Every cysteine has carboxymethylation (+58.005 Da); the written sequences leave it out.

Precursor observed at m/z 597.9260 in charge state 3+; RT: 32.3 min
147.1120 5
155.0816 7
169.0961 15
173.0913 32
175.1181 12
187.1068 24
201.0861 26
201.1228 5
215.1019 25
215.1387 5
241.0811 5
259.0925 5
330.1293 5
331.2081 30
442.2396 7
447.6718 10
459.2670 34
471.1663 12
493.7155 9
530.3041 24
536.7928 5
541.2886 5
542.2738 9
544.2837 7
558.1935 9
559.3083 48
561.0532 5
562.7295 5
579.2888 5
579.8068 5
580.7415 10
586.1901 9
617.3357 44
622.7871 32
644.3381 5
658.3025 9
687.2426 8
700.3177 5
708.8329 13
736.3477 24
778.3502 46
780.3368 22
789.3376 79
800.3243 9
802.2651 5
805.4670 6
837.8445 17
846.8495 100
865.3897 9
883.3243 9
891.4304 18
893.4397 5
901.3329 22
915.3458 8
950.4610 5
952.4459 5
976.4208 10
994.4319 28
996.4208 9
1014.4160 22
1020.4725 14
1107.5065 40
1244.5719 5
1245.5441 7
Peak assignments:
y_1 175.1181
y_3 331.2081
y_4 459.2670
y_5 530.3041
y_6 617.3357
y_7 778.3502
y_8 891.4304
y_9 1020.4725
y_10 1107.5065
y_11 1244.5719
y_11++ 622.7871
y_12++ 658.3025
y_13++ 708.8329
y_14++ 789.3376
y_15++ 846.8495
b_2 215.1019
b_8 901.3329
b_9 1014.4160
y_4-NH3 442.2396
y_13-NH3++ 700.3177
y_14-H2O++ 780.3368
y_15-H2O++ 837.8445
b_8-H2O 883.3243
b_15-H2O++ 800.3243
a_2 187.1068
int(TA-H2O) 155.0816
int(TA) 173.0913
int(CTAH) 471.1663
Proposed peptides:
#1 VDCTAHSELCSAQGVR | very strong, 99%
Mass error: -0.1 ppm; Share of listed intensity explained: 67%; Bonds covered: 14 of 15; Stretches of unproven order: G14-V15

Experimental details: Species: Sus scrofa. Vocal fold dECM made by NaCl lysis, nuclease and isopropanol washes, then cryomilling. Lysates run as a single stacking gel band, reduced with DTT, alkylated with iodoacetic acid, trypsin digested. Nano-LC C18 3 h gradient, Orbitrap Fusion, HCD top speed. Sample details: material: vocal fold; treatment: native (not decellularized). Enzyme used for proteolysis: trypsin. Which instrument? Orbitrap Fusion.